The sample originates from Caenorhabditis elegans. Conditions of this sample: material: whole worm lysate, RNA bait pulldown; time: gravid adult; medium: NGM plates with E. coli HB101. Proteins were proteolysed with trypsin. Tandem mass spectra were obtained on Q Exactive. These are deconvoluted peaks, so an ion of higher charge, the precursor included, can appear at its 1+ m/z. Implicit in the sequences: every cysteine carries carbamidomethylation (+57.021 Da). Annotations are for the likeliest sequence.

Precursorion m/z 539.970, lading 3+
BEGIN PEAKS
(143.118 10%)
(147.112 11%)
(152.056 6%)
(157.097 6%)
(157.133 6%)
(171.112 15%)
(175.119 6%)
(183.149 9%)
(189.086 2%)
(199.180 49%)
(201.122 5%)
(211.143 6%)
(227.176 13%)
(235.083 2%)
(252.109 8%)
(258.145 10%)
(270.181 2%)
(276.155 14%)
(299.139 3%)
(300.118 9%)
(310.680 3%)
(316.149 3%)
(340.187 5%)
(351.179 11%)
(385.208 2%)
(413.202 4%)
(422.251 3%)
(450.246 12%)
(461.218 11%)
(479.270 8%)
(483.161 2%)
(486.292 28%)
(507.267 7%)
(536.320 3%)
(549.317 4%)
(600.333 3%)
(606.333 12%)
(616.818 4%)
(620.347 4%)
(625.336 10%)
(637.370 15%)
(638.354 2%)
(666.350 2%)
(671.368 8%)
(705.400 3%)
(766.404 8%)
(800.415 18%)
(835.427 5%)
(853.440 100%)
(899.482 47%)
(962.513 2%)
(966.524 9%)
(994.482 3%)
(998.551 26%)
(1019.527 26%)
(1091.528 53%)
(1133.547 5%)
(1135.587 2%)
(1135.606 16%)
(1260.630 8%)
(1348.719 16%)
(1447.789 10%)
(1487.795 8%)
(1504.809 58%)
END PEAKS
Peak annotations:
  143.118 a2
  147.112 y1
  157.097 int GV
  171.112 b2
  183.149 int PI-CO
  211.143 int PI
  252.109 int NH
  258.145 y2-H2O
  270.181 b3
  276.155 y2
  310.680 b6++
  340.187 int PIE
  351.179 int VNH
  450.246 y8++
  486.292 y4
  600.333 y5
  606.333 b12-H2O++
  616.818 y11-NH3++
  620.347 b6
  666.350 y12-NH3++
  671.368 y6
  800.415 y7
  899.482 y8
  998.551 y9
  1135.606 y10
  1348.719 y12
  1447.789 y13
  1487.795 y14-NH3
  1504.809 y14
Possible identities:
1. LGVVNHVVEANPIEK (prob. 0.99)
Modified residues: none | Share of listed intensity explained: 49% | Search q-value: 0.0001 | Source protein: Enoyl-CoA hydratase, mitochondrial (ech-5, O45106) | Protein positions: 204-218 | Organism: Caenorhabditis elegans